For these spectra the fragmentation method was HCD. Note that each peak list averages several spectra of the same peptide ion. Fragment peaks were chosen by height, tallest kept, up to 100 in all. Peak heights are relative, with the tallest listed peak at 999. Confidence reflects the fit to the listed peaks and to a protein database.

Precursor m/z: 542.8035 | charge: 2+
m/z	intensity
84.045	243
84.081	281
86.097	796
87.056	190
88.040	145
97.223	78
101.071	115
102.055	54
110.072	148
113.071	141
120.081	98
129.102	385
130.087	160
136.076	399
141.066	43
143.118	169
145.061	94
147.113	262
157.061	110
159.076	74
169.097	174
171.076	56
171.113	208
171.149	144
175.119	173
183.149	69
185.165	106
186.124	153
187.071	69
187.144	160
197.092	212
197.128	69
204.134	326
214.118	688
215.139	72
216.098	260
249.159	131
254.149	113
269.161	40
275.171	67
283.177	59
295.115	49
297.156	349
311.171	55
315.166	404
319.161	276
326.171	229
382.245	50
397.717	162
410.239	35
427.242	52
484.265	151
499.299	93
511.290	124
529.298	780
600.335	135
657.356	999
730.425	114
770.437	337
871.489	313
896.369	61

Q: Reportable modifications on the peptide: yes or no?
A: The answer is no.

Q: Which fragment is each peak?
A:
* 147.113 = y1 +K
* 204.134 = y2 +G
* 319.161 = y3 +D
* 529.298 = y5 +PI
* 600.335 = y6 +A
* 657.356 = y7 +G
* 770.437 = y8 +L
* 871.489 = y9 +T
* 214.118 = b2 +VN
* 315.166 = b3 +T
* 129.102 = y1-H2O
* 130.087 = y1-NH3
* 511.290 = y5-H2O
* 427.242 = y9-H2O^2
* 484.265 = y10-H2O^2
* 197.092 = b2-NH3
* 297.156 = b3-H2O
* 410.239 = b4-H2O
* 186.124 = a2
* 143.118 = internal LG-CO
* 169.097 = internal AP
* 171.113 = internal LG
* 187.144 = internal TL-CO
* 197.128 = internal TL-H2O
* 215.139 = internal TL
* 216.098 = internal NT
* 326.171 = internal PID
* 84.081 = imm. K-NH3
* 86.097 = imm. L/I
* 87.056 = imm. N
* 88.040 = imm. D

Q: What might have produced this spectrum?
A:
1) VNTLGAPIDGK - very strong, 99%

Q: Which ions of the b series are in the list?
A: b2 and b3.

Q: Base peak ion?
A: mz=657.356; ion=y7; description=the last 7 residues (GAPIDGK), charge 1+

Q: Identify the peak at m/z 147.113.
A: The m/z 147.113 peak is y1, meaning the last residue (K), charge 1+.